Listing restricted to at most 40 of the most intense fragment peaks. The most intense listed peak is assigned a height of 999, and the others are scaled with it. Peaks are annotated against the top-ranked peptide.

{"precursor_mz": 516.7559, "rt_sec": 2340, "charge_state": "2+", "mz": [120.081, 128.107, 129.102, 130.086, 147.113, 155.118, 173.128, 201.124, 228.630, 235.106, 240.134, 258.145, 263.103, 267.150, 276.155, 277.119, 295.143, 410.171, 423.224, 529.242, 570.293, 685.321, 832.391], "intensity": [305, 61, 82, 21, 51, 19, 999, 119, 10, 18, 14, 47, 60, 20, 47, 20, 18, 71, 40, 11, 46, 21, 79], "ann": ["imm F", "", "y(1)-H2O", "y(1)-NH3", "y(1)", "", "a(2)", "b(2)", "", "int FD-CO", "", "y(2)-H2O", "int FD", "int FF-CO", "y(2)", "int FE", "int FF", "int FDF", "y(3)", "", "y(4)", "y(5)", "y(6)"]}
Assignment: TVFDFFEK, confident, 99%
Calculated monoisotopic mass: 1031.4964 Da
Precursor error: +0.8 ppm
Bonds covered: 6 of 7
Taxon: Gallus gallus
Order not fixed by the main ion series: T1-V2

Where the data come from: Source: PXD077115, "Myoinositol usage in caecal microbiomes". The specimen is from Gallus gallus. Sample details: material: enrichment culture cell pellet from caecal digesta; treatment: 13C-labelled myo-inositol, 1 mM; dose: 1 mM; time: 8 hour incubation; medium: anaerobic minimal medium, 39 °C. Enzymatic digestion was performed using trypsin. Instrument: Q Exactive HF (fragmentation by HCD).